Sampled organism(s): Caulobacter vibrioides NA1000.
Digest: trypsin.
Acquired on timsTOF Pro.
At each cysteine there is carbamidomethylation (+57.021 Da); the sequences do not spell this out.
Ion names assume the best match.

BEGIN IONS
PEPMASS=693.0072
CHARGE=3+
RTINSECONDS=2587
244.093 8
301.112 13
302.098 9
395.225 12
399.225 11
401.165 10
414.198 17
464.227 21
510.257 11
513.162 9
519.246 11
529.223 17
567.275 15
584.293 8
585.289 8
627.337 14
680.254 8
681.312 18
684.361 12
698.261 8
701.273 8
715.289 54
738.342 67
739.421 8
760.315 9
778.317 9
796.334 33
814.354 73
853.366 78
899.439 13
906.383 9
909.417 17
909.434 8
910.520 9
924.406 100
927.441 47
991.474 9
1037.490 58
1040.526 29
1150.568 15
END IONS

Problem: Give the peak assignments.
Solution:
b2: 244.09
b3: 301.11
internal DGE: 302.10
y3: 395.23
internal GEVL: 399.23
internal DGEV: 401.17
b4: 414.20
y4: 510.26
y10++: 519.25
b5: 529.22
y5: 567.28
y6: 681.31
b7-NH3: 698.26
b7: 715.29
y7: 738.34
b8-H2O: 796.33
b8: 814.35
y8: 853.37
a9: 899.44
y9-H2O: 906.38
b9-H2O: 909.43
y9: 924.41
b9: 927.44
y10: 1037.49
b10: 1040.53
y11: 1150.57

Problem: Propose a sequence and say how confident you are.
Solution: DQGIDGEVLLIADGNGDFTK
Match confidence: confident, 99%

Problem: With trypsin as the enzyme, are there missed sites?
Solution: The peptide contains none.